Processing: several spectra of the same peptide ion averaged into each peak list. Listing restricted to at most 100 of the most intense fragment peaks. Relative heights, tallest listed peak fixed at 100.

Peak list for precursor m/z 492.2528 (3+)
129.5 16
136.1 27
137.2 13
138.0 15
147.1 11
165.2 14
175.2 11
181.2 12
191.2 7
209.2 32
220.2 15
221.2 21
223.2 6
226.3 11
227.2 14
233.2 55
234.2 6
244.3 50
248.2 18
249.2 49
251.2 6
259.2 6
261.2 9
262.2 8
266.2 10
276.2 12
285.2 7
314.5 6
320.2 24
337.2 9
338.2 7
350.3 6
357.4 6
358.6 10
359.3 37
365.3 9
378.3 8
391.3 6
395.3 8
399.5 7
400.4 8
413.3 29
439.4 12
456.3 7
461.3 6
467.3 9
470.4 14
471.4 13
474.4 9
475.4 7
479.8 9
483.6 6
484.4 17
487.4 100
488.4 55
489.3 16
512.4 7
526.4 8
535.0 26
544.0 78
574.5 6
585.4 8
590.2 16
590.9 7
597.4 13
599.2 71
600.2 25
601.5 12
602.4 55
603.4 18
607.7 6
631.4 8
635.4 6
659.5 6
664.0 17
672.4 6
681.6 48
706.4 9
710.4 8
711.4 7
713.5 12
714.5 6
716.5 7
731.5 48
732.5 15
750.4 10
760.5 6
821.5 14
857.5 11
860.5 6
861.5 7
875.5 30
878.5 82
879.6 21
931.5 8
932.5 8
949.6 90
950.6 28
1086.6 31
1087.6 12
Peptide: LFQHAFEDSRPK - 99%
Formula: C67H99N19O19
Order taken from the database: none
Ions assigned: y1 = 147.1, y2-H2O = 226.3, y2-NH3 = 227.2, a2 = 233.2, y2 = 244.3, b2 = 261.2, y3 = 400.4, y4-NH3 = 470.4, y4 = 487.4, b4 = 526.4, y9-H2O++ = 535.0, y9++ = 544.0, y5-NH3 = 585.4, b5 = 597.4, y5 = 602.4, y5 isotope = 603.4, y11++ = 681.6, y6-H2O = 713.5, y6 = 731.5, y6 isotope = 732.5, y7-H2O = 860.5, y7-NH3 = 861.5, y7 = 878.5, y7 isotope = 879.6, y8-H2O = 931.5, y8 = 949.6, y8 isotope = 950.6, y9 = 1086.6, y9 isotope = 1087.6

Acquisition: Sample species: Zea mays. Precursors were fragmented using HCD. Expect fragment mass errors of up to 0.5 m/z.